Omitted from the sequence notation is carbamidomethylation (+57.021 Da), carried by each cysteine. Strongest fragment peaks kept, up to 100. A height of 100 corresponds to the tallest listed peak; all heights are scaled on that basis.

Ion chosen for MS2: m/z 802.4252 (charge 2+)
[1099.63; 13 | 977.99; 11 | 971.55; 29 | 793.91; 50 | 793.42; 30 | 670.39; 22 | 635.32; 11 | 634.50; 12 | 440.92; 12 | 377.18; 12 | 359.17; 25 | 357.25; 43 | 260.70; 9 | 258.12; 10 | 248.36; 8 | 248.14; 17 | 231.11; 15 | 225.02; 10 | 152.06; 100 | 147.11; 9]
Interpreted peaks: 793.91 -> parent-NH3²⁺, 357.25 -> y3, 793.42 -> parent-H2O²⁺, 971.55 -> y9, 359.17 -> b3-H2O, 670.39 -> y6, 248.14 -> a2, 1099.63 -> y10, 377.18 -> b3, 258.12 -> b2-H2O, 147.11 -> y1
Top hit: QFTQQSTIANQPIK
Probability: 90%
PTMs: none
Elemental formula: C70H114N20O23
Monoisotopic mass: 1602.8366 Da
Mass error: -0.5 ppm
Explained intensity: 58%
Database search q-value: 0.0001
Protein match: Cyclin-C (cic-1, Q9TYP2)
Location: 176-189
Protein's organism: Caenorhabditis elegans
Observed mass: 1602.836 Da

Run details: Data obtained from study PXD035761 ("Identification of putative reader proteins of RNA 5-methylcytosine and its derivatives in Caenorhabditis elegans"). Species: Caenorhabditis elegans. Recorded for this sample: material: whole worm lysate, RNA bait pulldown; time: gravid adult; medium: NGM plates with E. coli HB101. The digest was prepared with trypsin. Data acquired on Q Exactive. These are deconvoluted peaks, so an ion of higher charge, the precursor included, can appear at its 1+ m/z.